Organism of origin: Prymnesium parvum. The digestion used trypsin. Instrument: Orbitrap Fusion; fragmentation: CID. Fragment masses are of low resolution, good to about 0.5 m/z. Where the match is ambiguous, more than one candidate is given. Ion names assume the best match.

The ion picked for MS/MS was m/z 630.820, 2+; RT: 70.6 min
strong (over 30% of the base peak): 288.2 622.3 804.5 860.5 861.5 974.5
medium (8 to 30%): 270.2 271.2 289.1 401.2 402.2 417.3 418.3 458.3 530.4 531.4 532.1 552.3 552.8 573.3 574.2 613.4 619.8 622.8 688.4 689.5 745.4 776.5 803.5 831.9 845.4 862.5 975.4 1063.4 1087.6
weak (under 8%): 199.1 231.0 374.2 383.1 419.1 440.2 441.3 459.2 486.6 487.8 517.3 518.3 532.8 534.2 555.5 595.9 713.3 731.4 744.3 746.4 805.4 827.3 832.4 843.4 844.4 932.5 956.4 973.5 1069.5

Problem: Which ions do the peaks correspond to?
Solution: b3-18 270.2, b3 or y2 288.2, b4-18 383.1, b4 401.2, y3 417.3, b5-18 440.2, b5 458.3, y4 530.4, b6 573.3, y5-18 613.4, precursor-18^2 622.3, y6 688.4, b8-18 713.3, b8 731.4, y7 803.5, y8-17 843.4, b9 844.4, y8 860.5

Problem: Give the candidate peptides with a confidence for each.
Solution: ASELGDGTLELR
Confidence: 0.99

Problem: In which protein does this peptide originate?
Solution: Uncharacterized protein (AB1Y20_009044, A0AB34JZM0), residues 489 to 500.

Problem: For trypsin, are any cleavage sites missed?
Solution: None present.